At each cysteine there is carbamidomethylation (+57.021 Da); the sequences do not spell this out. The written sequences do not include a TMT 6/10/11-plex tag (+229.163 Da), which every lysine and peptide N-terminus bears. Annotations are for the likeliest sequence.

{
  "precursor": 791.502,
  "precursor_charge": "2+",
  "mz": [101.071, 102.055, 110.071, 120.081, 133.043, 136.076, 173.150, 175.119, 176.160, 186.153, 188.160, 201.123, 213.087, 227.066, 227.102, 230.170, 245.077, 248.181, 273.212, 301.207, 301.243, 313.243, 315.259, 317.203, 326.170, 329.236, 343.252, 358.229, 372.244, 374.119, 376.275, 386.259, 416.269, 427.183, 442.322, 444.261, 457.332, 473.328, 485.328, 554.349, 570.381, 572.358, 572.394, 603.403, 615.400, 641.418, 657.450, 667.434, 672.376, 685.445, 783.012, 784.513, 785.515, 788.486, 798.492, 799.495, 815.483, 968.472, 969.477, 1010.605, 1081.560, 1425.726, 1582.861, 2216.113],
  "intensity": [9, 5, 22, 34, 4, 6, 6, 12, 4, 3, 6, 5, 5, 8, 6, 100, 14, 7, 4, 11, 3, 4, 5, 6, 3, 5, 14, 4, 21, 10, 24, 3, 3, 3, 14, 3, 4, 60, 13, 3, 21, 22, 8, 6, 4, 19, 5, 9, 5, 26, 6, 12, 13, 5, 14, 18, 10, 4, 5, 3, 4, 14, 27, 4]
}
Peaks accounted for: y1 +K 376.275; y2 +P 473.328; y3 +V 572.394; y5 +PE 798.492; b1 +A 301.207; b2 +A 372.244; b3 +I 485.328; b4 +S 572.358; b5 +L 685.445; b6 +V 784.513; b8 +PE 1010.605; b4-18 554.349; b5-18 667.434; a1 273.212; a3 457.332; a5 657.450; internal VPE 326.170; imm. E 102.055; tag ion 230.170
Best match: AAISLVPEVPK, near certain
Modified residues: only the fixed ones; Backbone bonds with an ion: 9 of 10; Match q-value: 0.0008; Protein: VPS35 endosomal protein-sorting factor-like (VPS35L, Q7Z3J2); Species: Homo sapiens; Neutral mass: 1580.989 Da; Order not shown by the fragments: P7-E8

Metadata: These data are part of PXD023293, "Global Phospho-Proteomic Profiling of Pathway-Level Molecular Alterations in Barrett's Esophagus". This sample is of Homo sapiens origin. Sample conditions: material: esophageal biopsy; multiplexed: Barrett's esophagus, paired adjacent normal and non-Barrett's control biopsies. The digestion used trypsin. Spectrometer: Q Exactive HF-X. Processing: isotope clusters collapsed and converted to charge 1; other peaks left as measured.